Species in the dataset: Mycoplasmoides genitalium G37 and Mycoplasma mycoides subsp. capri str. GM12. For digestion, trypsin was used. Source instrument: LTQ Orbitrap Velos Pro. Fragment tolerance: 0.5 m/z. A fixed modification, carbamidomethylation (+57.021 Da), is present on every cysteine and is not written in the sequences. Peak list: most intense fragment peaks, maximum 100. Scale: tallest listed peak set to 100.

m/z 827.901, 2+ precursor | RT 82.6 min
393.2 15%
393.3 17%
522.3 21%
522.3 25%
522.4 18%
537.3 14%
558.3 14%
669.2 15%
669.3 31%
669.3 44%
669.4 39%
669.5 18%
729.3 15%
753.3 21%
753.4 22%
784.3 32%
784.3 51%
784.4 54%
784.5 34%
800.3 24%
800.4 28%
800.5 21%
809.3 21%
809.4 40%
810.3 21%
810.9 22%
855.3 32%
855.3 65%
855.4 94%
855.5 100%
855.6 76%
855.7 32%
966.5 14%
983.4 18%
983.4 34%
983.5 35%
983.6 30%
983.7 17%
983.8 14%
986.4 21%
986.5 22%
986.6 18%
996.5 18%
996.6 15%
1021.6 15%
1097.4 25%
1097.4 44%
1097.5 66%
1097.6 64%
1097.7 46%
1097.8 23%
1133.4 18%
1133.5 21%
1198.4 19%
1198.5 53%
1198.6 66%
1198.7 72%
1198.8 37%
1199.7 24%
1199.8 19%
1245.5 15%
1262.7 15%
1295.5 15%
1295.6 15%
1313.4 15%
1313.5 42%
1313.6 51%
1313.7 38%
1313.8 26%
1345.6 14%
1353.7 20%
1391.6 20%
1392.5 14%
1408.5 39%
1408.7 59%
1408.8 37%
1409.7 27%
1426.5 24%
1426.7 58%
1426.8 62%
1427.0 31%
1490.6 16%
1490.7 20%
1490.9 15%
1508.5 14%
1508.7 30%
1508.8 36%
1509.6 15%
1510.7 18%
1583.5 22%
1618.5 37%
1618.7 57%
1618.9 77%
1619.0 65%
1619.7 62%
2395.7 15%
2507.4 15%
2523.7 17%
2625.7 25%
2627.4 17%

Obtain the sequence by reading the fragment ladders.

The precursor, m/z 827.901 with charge state 2+, has neutral mass 1653.787 Da.

Here is the y series, read from the C-terminus and starting from water plus a proton (19.018):
y? 393.3: +374.3 = residues left unassigned
y? 522.3: +129.0 = E
y? 669.3: +147.0 = F
y? 784.4: +115.1 = D
y? 855.5: +71.1 = A
y? 983.5: +128.0 = K/Q
y? 1097.5: +114.0 = N
y? 1198.7: +101.2 = T
y? 1313.6: +114.9 = D
y? 1426.8: +113.2 = L/I
Delta (MH+ - last y): 228.0 = possibly D + L/I, or E + V, or M + P, or N + N

b fragments, read from the N-terminus, starting with one proton (1.007):
b? 558.3: +557.3 = residues left unassigned
b? 800.4: +242.1 = possibly E + L/I, or K/Q + N
b? 986.5: +186.1 = possibly W, or A + D, or E + G, or S + V
b? 1133.5: +147.0 = F
b? 1262.7: +129.2 = E
b? 1508.8: +246.1 = possibly D + M, or F + V, or M(+15.99) + V
From the last b ion to the whole peptide (MH+, less water): 128.0 = K/Q

Putting the steps together: <228.0>LDTN(K/Q)ADFE<246.1>(K/Q). This is not a full sequence. Each L may be isoleucine.

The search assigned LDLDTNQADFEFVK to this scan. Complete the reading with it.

The gap of 228.0 is LD, calculated 228.111.
The gap of 246.1 is FV, calculated 246.137.
The whole peptide comes to 1653.789 Da, against 1653.787 measured.

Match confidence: 0.99
Annotated peaks: y3+ at 393.3 | y4+ at 522.3 | b5+ at 558.3 | y5+ at 669.3 | y6+ at 784.4 | b7+ at 800.4 | y7+ at 855.5 | y8-NH3+ at 966.5 | y8+ at 983.5 | b9+ at 986.5 | y9+ at 1097.5 | b10+ at 1133.5 | y10+ at 1198.7 | b11-NH3+ at 1245.5 | b11+ at 1262.7 | y11-H2O+ at 1295.5 | y11+ at 1313.6 | b12-H2O+ at 1391.6 | b12-H2O+ 13C at 1392.5 | y12+ at 1426.8 | b13-H2O+ at 1490.7 | b13+ at 1508.8 | b13+ 13C at 1509.6